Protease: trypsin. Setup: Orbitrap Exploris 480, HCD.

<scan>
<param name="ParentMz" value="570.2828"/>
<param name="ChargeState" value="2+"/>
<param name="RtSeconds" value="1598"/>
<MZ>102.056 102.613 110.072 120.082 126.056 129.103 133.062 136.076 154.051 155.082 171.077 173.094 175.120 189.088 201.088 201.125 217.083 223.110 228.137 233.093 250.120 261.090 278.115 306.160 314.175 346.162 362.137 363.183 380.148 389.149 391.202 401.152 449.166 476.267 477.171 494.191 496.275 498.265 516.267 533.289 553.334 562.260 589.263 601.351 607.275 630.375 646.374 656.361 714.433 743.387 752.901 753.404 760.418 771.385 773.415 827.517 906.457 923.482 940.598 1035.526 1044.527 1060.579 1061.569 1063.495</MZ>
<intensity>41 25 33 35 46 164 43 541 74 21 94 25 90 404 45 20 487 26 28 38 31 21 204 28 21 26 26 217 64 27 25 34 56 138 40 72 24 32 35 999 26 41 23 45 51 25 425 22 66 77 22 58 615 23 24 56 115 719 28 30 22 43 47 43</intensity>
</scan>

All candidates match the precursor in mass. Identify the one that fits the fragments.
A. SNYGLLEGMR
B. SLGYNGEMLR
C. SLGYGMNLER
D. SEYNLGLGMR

Option D, SEYNLGLGMR. Series b and y, matched ions: 3 for A, 2 for B, 2 for C and 12 for D.

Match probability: 99%
Matched peaks:
- imm E, 102.06
- imm Y, 136.08
- y1+, 175.12
- a2+, 189.09
- b2+, 217.08
- int(NL), 228.14
- int(YN-CO), 250.12
- int(YN), 278.12
- y2+, 306.16
- b3-H2O+, 362.14
- y3+, 363.18
- b3+, 380.15
- int(YNL), 391.20
- y4+, 476.27
- b4+, 494.19
- y5-NH3+, 516.27
- y5+, 533.29
- b5-H2O+, 589.26
- b5+, 607.28
- y6+, 646.37
- y7-NH3+, 743.39
- y7+, 760.42
- y8-NH3+, 906.46
- y8+, 923.48